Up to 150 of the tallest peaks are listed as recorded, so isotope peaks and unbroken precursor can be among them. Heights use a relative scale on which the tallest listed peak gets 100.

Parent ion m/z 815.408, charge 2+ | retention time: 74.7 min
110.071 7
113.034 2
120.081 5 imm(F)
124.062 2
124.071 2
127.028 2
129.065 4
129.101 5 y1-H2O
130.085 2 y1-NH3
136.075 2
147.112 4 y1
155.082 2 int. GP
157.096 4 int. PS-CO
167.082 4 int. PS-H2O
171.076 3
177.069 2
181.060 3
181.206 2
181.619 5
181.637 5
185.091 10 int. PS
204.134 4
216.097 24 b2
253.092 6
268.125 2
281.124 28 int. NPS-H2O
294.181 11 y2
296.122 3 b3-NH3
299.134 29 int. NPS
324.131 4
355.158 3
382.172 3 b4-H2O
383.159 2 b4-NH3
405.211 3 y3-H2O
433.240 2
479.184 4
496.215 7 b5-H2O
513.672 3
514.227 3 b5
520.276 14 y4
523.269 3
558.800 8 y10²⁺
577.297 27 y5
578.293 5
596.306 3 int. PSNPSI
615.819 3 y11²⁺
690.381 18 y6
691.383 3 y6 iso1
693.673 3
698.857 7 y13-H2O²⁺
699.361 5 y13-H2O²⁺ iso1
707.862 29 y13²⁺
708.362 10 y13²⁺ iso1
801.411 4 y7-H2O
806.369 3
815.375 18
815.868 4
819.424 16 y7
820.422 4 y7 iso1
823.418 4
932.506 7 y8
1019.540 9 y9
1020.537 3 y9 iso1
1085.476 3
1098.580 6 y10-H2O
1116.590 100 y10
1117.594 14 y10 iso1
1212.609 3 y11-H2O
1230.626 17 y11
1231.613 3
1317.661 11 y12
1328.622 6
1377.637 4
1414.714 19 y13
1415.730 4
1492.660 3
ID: TNPSNPSIELGPEFK
Conf.: 0.99
PTMs: none; Elemental formula: C72H112N18O25; Cleavages seen: 12 of 14; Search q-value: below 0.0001

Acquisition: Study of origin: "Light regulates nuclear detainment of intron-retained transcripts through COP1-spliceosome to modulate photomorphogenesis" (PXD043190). Organism: Arabidopsis thaliana. The sample: genotype: DCS1 overexpression (YFP tag); treatment: immunoprecipitation bait DCS1 (YFP tag). Proteolysis: trypsin. The peptide ions were fragmented by HCD; the mass spectrometer was Orbitrap Fusion.